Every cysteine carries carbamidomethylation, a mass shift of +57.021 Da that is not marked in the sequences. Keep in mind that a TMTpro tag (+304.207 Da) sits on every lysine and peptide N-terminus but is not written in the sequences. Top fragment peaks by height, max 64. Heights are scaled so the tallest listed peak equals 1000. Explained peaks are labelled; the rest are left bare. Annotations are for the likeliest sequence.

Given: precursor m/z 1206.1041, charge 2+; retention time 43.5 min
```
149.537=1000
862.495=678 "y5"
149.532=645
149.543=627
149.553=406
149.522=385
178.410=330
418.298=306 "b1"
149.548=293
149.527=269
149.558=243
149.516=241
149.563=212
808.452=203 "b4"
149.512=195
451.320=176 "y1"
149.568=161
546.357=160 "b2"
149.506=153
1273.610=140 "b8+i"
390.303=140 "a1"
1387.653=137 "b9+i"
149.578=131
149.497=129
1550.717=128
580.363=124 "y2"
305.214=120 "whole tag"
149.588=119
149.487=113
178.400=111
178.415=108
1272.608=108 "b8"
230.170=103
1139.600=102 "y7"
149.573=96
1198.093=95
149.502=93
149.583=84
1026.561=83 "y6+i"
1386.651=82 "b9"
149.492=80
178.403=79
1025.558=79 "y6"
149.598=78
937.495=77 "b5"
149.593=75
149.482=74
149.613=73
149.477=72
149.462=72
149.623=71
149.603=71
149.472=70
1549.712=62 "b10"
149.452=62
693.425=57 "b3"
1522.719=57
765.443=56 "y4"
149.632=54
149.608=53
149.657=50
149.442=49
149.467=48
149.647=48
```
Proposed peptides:
* IQFDEGYDNYPGQEK - near certain, 99%
Mods: only the fixed ones; Monoisotopic mass: 2410.1938 Da; Mass error: -0.1 ppm; Precursor neutral mass: 2410.194 Da; Residues the ladder does not order: G6-D8, G12-Q13

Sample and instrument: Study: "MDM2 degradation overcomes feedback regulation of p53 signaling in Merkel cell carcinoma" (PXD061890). The biological source of the sample is Homo sapiens. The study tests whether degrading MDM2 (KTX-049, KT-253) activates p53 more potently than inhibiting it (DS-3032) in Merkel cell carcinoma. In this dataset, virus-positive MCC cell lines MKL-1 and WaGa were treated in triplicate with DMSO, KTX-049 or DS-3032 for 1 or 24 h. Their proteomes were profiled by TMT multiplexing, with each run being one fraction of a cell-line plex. Protease for the digest: trypsin. Fragmentation was carried out by HCD, with Orbitrap Fusion Lumos as the instrument.